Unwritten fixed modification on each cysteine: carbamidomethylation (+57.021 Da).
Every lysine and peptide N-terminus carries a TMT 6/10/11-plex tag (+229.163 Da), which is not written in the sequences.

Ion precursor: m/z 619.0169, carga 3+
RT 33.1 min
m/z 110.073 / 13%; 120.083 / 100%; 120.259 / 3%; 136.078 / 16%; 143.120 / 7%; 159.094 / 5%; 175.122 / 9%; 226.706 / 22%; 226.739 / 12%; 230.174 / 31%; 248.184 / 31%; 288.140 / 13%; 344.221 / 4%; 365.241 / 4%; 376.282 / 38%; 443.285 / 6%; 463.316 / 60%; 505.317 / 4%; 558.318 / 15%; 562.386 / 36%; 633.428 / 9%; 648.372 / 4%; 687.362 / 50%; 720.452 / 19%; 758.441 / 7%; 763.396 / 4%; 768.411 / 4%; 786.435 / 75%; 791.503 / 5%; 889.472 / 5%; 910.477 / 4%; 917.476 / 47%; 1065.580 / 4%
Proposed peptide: NVDEVMFASAVSK
Match confidence: 0.99
Modifications: only the fixed ones
Calculated mass: 1853.9963 Da
Precursor error: +17.5 ppm
Explained intensity: 76%
Bonds covered: 12 of 12
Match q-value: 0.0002
Neutral mass: 1854.029 Da
Stretches of unproven order: none
Explained peaks: 376.282 -> y1; 463.316 -> y2; 562.386 -> y3; 633.428 -> y4; 720.452 -> y5; 791.503 -> y6; 344.221 -> b1; 443.285 -> b2; 558.318 -> b3; 687.362 -> b4; 786.435 -> b5; 917.476 -> b6; 758.441 -> a5; 889.472 -> a6; 120.083 -> imm. F; 230.174 -> cleaved tag

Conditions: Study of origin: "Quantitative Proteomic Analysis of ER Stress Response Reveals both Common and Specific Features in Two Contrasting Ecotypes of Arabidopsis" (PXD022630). Sample: Arabidopsis thaliana. Conditions of this sample: material: whole seedlings. Protease: trypsin. Fragmentation: HCD; instrument: Q Exactive.